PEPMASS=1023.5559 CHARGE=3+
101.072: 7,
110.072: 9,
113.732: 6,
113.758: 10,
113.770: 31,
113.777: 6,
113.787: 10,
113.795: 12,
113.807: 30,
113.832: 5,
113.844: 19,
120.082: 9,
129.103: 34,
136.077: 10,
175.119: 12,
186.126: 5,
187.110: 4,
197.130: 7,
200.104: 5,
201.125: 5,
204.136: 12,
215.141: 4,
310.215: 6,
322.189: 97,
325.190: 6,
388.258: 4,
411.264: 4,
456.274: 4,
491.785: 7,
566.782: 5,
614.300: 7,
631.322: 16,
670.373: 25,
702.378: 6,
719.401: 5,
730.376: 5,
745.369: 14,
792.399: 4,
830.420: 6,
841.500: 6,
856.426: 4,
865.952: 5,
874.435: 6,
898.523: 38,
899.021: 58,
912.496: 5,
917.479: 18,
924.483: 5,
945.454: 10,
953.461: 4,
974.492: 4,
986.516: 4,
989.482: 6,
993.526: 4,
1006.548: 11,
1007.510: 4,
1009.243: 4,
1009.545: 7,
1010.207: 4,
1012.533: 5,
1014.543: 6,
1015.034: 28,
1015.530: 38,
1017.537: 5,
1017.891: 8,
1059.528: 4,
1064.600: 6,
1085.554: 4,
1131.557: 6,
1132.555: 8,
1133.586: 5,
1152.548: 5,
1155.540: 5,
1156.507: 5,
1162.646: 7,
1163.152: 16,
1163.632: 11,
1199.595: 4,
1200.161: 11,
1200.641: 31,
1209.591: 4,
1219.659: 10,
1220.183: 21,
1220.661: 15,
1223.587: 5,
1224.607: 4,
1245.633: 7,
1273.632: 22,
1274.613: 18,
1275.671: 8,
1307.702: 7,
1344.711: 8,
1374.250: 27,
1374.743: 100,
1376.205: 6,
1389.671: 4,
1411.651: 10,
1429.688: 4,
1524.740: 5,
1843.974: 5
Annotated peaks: 120.082 immonium F; 136.077 immonium Y; 175.119 y1; 310.215 internal VPL; 322.189 y2; 456.274 b3; 491.785 b8 2+; 614.300 y5-NH3; 631.322 y5; 670.373 b5; 719.401 b12-NH3 2+; 745.369 y6; 898.523 b15 2+; 899.021 b15 2+ M+1; 945.454 y8; 1017.537 precursor-H2O 3+; 1017.891 precursor-NH3 3+; 1064.600 b9-NH3; 1155.540 y10-NH3; 1162.646 b20 2+; 1163.152 b20 2+ M+1; 1200.161 y21 2+; 1219.659 b21 2+; 1273.632 y11; 1307.702 b23-H2O 2+; 1374.250 b24 2+
Best hit: IWRVDVGRVPLYLLDTNIAENPPDFR (prob. 90%)
Modified residues: none; Molecular formula: C141H218N38O39; Calculated mass: 3067.6243 Da; Precursor error: +7.0 ppm; Intensity explained: 37%; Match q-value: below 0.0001; Organism: Nitratidesulfovibrio vulgaris

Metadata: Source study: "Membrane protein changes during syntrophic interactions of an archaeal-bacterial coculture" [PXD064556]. Organisms in this study: Nitratidesulfovibrio vulgaris str. Hildenborough and Methanococcus maripaludis S2. Sample conditions: material: whole cells; medium: CCMA medium, anaerobic, 37 °C; time: stationary phase. Proteins were proteolysed with trypsin. Fragmentation was carried out by HCD, with Orbitrap Exploris 480 as the instrument.